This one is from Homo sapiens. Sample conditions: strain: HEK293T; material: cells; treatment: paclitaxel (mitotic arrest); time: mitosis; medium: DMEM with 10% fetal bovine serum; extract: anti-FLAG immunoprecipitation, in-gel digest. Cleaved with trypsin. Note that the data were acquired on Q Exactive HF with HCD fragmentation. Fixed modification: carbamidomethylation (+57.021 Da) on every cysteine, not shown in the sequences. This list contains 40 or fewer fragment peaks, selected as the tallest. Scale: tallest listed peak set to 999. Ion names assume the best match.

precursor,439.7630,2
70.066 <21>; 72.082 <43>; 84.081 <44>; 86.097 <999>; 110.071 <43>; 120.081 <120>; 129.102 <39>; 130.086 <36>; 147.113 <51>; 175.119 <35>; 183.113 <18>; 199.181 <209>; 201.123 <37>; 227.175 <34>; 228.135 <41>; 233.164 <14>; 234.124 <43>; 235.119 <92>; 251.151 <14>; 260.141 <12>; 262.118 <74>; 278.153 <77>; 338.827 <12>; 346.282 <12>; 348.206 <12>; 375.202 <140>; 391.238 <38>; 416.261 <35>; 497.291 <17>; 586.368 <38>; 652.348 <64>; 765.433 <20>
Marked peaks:
  84.08 immonium K-NH3
  86.10 immonium L/I
  120.08 immonium F
  129.10 y1-H2O
  130.09 y1-NH3
  147.11 y1
  199.18 a2
  227.18 b2
  228.14 internal LN
  234.12 internal NF-CO
  260.14 y2-H2O
  262.12 internal NF
  278.15 y2
  375.20 internal LNF
  391.24 y3
  652.35 y5
  765.43 y6
Assignment: LLNFLMK
Confidence: near certain, 99%
Formula: C42H71N9O9S
Calculated monoisotopic mass: 877.5095 Da
Backbone bonds with an ion: 5 of 6
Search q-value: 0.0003
Species: Homo sapiens
Observed mass: 877.511 Da